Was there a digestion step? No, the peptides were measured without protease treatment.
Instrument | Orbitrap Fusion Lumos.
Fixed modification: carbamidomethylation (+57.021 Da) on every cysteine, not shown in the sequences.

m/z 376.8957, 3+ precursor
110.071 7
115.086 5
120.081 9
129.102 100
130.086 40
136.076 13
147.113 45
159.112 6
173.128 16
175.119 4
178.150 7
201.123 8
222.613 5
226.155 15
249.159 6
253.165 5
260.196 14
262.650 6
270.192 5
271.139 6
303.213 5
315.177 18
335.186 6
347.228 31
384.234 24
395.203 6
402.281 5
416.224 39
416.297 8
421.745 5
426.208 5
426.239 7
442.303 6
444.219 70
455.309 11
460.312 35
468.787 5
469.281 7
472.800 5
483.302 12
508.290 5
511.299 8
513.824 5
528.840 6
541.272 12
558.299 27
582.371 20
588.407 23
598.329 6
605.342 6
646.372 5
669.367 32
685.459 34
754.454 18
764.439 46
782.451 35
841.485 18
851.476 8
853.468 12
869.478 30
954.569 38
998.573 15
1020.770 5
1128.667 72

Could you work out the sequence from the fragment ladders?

The precursor ion (m/z 376.8957, charge 3+) has a neutral mass of 1127.665 Da.

y series, read from the C-terminus, starting from water plus a proton (19.018):
y1 147.113: +128.095 = K
y2 260.196: +113.083 = L/I
y3 347.228: +87.032 = S
y4 460.312: +113.084 = L/I
y5 588.407: +128.095 = K
y6 685.459: +97.052 = P
The last y ion falls 443.21 short of MH+, which corresponds to a stretch of undetermined residues

From the N-terminus, the b series, with one proton (1.007) as its origin:
b ion 315.177: +314.170 = a mass that would fit K + W
b ion 444.219: +129.042 = E
b ion 541.272: +97.053 = P
b ion 669.367: +128.095 = K
b ion 782.451: +113.084 = L/I
b ion 869.478: +87.027 = S
Last b ion to whole peptide (MH+, less water): 241.18 = a mass that would fit K + L/I

Sequence with mass gaps: <314.170>EPKLSLK. Leu and Ile weigh the same, so both are written L.

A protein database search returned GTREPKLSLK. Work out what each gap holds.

314.170 = GTR (calculated 314.170)
Calculated mass 1127.666 Da; observed 1127.665 Da.

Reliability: 99%
Fragment matches:
129.10: y1-H2O
1128.67: precursor
444.22: b4
764.44: b7-H2O
147.11: y1
130.09: y1-NH3
416.22: a4
460.31: y4
782.45: b7
685.46: y6
669.37: b6
347.23: y3
869.48: b8
588.41: y5
315.18: b3
841.49: a8
754.45: a7
173.13: internal LS-CO
226.16: internal PK
260.20: y2
541.27: b5
511.30: internal REPK
851.48: b8-H2O
201.12: internal LS
426.24: b8-H2O++
442.30: y4-H2O
271.14: b5++
335.19: b6++
426.21: b4-H2O
222.61: b4++